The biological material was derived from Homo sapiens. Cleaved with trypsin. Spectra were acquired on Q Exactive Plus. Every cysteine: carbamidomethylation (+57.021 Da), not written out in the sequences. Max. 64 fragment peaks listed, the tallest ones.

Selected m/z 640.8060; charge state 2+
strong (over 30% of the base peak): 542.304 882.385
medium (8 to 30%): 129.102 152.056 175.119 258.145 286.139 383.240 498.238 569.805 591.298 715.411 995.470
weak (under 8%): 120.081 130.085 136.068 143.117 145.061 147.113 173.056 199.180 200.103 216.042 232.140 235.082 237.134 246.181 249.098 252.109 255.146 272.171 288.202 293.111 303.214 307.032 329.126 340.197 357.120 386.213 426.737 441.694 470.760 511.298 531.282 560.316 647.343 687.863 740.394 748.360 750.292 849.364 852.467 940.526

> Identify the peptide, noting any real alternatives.
DGILY[+79.9663]QQHVK
Conf.: 99%

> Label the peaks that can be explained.
129.102: y1-H2O+
130.085: y1-NH3+
145.061: a2+
147.113: y1+
173.056: b2+
216.042: imm. Y(ph)
246.181: y2+
258.145: a3+
286.139: b3+
383.240: y3+
441.694: y6++
498.238: y7++
511.298: y4+
882.385: y6+
995.470: y7+

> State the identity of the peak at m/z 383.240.
At m/z 383.240 the ion is y3+, which denotes the last 3 residues (HVK), charge 1+.